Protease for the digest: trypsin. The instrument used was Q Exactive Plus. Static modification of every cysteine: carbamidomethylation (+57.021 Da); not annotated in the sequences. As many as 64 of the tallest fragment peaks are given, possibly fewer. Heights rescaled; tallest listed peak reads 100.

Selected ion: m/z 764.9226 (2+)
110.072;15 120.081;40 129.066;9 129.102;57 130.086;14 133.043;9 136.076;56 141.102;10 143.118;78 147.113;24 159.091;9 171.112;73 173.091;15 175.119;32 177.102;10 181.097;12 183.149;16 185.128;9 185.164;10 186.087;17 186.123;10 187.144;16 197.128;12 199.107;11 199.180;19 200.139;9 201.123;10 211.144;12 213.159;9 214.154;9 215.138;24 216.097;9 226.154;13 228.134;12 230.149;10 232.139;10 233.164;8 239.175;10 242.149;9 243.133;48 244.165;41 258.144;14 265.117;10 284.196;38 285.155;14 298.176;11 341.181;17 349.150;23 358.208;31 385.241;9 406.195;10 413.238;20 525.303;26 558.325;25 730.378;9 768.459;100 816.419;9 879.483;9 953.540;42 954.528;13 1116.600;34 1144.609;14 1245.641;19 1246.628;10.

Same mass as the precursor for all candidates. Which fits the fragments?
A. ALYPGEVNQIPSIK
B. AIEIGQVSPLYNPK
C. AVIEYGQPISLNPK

C, peptide AVIEYGQPISLNPK.

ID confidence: 0.99
Ion assignments:
768.459 y7
143.118 a2
171.112 b2
129.102 y1-H2O
136.076 Y immonium
243.133 int(IE)
953.540 y9
244.165 y2
284.196 b3
1116.600 y10
358.208 y3
525.303 int(PISLN)
558.325 y5
215.138 int(IE-CO)
147.113 y1
349.150 int(YGQ)
413.238 b4
1245.641 y11
186.087 int(GQ)
341.181 y3-NH3
183.149 int(PI-CO)
130.086 y1-NH3
226.154 y2-H2O
228.134 int(LN)
211.144 int(PI)
298.176 int(PIS)
185.164 int(VI-CO)
201.123 int(IS)
406.195 int(IEY)
200.139 int(LN-CO)
385.241 a4
213.159 int(VI)
879.483 y8-NH3